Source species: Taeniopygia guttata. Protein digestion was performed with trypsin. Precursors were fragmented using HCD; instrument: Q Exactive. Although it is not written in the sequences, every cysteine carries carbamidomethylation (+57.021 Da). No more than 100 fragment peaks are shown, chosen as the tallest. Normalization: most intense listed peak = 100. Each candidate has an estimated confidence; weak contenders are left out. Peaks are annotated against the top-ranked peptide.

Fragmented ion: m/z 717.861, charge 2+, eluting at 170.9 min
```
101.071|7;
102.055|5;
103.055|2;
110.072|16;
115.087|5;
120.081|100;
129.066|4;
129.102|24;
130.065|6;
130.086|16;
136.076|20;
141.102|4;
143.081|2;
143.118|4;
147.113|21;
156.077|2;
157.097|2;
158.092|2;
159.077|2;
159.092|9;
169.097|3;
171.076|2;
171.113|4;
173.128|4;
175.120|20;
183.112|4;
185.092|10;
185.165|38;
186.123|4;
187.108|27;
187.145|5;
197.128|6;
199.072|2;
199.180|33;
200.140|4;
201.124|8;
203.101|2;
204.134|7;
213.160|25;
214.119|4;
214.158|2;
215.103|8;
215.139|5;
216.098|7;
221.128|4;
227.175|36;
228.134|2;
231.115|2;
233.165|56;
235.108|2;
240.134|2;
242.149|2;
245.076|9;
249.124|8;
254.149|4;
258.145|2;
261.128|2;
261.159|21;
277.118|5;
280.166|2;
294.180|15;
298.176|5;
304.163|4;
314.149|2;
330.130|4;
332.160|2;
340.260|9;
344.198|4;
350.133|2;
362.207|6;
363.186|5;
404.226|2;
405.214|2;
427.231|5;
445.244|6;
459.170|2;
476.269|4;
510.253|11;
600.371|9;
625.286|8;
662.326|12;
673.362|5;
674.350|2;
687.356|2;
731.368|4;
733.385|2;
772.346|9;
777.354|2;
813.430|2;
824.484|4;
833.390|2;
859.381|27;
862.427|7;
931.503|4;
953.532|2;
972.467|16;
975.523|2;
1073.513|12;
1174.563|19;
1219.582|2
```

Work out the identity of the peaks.
147.11,y1 +K
294.18,y2 +F
510.25,y4 +SE
625.29,y5 +D
772.35,y6 +F
859.38,y7 +S
972.47,y8 +L
1073.51,y9 +T
1174.56,y10 +T
261.16,b2 +LF
362.21,b3 +T
129.10,y1-H2O
130.09,y1-NH3
405.21,y3-H2O
344.20,b3-H2O
445.24,b4-H2O
233.17,a2
350.13,SFD internal
102.06,Imm-E
120.08,Imm-F

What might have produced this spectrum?
LFTTLSFDSEFK [99%]

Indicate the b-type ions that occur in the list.
b2 and b3.